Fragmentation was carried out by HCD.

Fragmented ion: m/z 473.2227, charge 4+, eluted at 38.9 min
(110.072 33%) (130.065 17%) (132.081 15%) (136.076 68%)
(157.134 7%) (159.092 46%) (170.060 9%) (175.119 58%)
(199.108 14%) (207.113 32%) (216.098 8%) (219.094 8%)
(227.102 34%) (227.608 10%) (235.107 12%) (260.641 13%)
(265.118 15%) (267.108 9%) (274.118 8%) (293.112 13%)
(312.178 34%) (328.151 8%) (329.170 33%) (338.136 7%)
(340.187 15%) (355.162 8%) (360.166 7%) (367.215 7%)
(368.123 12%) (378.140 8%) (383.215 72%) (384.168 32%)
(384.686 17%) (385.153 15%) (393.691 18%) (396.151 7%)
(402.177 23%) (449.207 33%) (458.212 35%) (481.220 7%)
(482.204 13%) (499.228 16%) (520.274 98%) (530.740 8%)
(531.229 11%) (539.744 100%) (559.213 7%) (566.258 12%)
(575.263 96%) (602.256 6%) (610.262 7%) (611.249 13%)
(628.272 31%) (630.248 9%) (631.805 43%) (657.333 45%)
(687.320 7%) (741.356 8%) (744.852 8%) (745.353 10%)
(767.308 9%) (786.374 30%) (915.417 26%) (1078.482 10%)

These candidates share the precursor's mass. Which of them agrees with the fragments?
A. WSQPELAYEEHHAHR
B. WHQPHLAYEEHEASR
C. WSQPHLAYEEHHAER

It's A: WSQPELAYEEHHAHR. Count of matched b and y ions: 22 for A, 1 for B and 5 for C.

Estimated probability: 0.99
What each peak is:
175.119,y1
312.178,y2
383.215,y3
520.274,y4
260.641,y4^2
657.333,y5
329.170,y5^2
786.374,y6
393.691,y6^2
915.417,y7
458.212,y7^2
1078.482,y8
539.744,y8^2
360.166,y8^3
575.263,y9^2
631.805,y10^2
744.852,y12^2
274.118,b2
402.177,b3
499.228,b4
628.272,b5
741.356,b6
384.686,y6-H2O^2
449.207,y7-H2O^2
530.740,y8-H2O^2
531.229,y8-NH3^2
566.258,y9-H2O^2
687.320,y11-H2O^2
384.168,b3-H2O
385.153,b3-NH3
481.220,b4-H2O
482.204,b4-NH3
610.262,b5-H2O
611.249,b5-NH3
199.108,int PE-CO
207.113,int AY-CO
216.098,int SQ
227.102,int PE
235.107,int AY
265.118,int YE-CO
267.108,int EH
293.112,int YE
340.187,int PEL
355.162,int QPE
378.140,int EEH-H2O
396.151,int EEH
559.213,int YEEH
110.072,Imm-H
136.076,Imm-Y
159.092,Imm-W
745.353,y12^2 M+1